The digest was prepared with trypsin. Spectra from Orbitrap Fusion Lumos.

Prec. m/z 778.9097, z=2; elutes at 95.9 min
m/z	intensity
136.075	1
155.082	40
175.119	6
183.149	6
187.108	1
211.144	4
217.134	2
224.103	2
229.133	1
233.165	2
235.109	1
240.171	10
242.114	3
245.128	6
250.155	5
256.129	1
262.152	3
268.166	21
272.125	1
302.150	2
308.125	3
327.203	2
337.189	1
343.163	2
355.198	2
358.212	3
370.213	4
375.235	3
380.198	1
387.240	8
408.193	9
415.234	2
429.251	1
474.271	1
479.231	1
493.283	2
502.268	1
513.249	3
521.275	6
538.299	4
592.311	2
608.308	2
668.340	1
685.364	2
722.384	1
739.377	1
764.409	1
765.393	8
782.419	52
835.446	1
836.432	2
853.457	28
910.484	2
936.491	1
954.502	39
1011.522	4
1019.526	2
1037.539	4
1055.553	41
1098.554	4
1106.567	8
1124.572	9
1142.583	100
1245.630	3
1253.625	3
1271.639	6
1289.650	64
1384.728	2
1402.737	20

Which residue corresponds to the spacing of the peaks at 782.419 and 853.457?
Difference 71.038, in line with alanine (A) (residue mass 71.037).

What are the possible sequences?
- GPLFSTTAPFYLSR, 0.99

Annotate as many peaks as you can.
imm. Y 136.075
b(2) 155.082
y(1) 175.119
internal PL-CO 183.149
internal PL 211.144
internal FS 235.109
a(3) 240.171
y(2)-NH3 245.128
b(3)-H2O 250.155
y(2) 262.152
b(3) 268.166
y(3)-NH3 358.212
y(3) 375.235
a(4) 387.240
internal PFY 408.193
b(4) 415.234
a(5) 474.271
internal APFY 479.231
b(5) 502.268
y(4)-NH3 521.275
y(4) 538.299
internal PFYLS 608.308
y(5)-NH3 668.340
y(5) 685.364
y(6)-H2O 764.409
y(6)-NH3 765.393
y(6) 782.419
y(7)-H2O 835.446
y(7)-NH3 836.432
y(7) 853.457
y(8)-H2O 936.491
y(8) 954.502
b(10) 1019.526
y(9)-H2O 1037.539
y(9) 1055.553
y(10)-H2O 1124.572
y(10) 1142.583
y(11)-H2O 1271.639
y(11) 1289.650
y(12)-H2O 1384.728
y(12) 1402.737

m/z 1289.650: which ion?
That peak, m/z 1289.650, is y(11): the last 11 residues (FSTTAPFYLSR), charge 1+.